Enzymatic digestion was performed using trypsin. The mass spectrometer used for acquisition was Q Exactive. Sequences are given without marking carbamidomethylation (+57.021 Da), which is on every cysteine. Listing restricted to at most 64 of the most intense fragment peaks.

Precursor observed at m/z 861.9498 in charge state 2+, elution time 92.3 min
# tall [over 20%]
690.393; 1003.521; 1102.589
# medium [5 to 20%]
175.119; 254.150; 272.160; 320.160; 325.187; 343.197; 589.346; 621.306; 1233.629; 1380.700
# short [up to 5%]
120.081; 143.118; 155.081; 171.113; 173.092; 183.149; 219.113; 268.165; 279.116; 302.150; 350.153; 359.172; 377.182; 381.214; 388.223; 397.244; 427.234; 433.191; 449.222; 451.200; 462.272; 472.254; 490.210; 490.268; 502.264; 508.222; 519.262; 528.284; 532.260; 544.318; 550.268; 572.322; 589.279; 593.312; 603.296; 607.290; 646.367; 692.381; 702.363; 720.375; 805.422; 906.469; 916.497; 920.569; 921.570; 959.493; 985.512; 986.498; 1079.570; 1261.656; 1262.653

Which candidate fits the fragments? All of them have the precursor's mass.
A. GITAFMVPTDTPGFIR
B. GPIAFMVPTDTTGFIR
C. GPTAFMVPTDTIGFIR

Option A: GITAFMVPTDTPGFIR. b and y ion matches: 16 for A, 3 for B and 2 for C.

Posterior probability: 0.99
Interpreted peaks: 120.081 imm. F, 143.118 a2, 155.081 int. PG, 171.113 b2, 173.092 int. TA, 175.119 y1, 219.113 int. AF, 254.150 b3-H2O, 272.160 b3, 279.116 int. FM, 302.150 int. PGF, 320.160 int. TAF, 325.187 b4-H2O, 343.197 b4, 350.153 int. AFM, 449.222 int. AFMV, 451.200 int. TAFM, 462.272 a5, 472.254 b5-H2O, 490.268 b5, 502.264 y9²⁺, 572.322 y5-NH3, 589.346 y5, 593.312 a6, 603.296 b6-H2O, 621.306 b6, 690.393 y6, 692.381 a7, 702.363 b7-H2O, 720.375 b7, 805.422 y7, 906.469 y8, 985.512 y9-H2O, 986.498 y9-NH3, 1003.521 y9, 1102.589 y10, 1233.629 y11, 1380.700 y12